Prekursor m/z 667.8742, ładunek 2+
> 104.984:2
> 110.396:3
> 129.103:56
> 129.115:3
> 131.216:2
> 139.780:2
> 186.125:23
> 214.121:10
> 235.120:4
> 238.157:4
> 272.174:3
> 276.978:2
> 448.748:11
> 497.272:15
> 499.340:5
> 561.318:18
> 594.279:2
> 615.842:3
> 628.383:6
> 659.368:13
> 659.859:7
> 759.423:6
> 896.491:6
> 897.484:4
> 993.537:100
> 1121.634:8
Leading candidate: NVKPHMEVKPR (prob. 0.99)
Modifications: none | Calculated mass: 1333.7289 Da | Mass error: +3.7 ppm | Matched intensity: 73% | Bonds covered: 7 of 10 | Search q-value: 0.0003 | From protein: Small ribosomal subunit protein uS7 (rpsG, A0A4P6HMJ3) | Observed mass: 1333.734 Da | Termini: one end was not made by the enzyme | Order not fixed by the main ion series: N1-V2, V8-K9, P10-R11
Explained peaks: 129.12 [imm. R], 186.13 [a2], 214.12 [b2], 235.12 [int. PH], 272.17 [y2], 448.75 [y7(2+)], 497.27 [y8(2+)], 499.34 [y4], 561.32 [y9(2+)], 594.28 [int. PHMEV], 628.38 [y5], 659.37 [p-NH3(2+)], 759.42 [y6], 896.49 [y7], 993.54 [y8], 1121.63 [y9]

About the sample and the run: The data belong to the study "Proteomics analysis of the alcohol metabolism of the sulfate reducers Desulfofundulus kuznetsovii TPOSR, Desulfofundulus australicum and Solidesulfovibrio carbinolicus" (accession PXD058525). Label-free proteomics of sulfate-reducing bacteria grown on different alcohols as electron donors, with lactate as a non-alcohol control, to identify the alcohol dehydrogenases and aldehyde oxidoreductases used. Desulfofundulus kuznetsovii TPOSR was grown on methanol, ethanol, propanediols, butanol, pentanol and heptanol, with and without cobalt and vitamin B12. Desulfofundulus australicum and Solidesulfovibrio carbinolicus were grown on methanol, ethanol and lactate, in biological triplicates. Experimental condition: material: cells; genotype: wild type; treatment: electron donor: ethanol; dose: 20 mM; medium: sulfate basal medium with cobalt and vitamin B12; time: mid-exponential phase. The digesting enzyme was trypsin. Acquisition details: instrument Orbitrap Exploris 480, fragmentation HCD.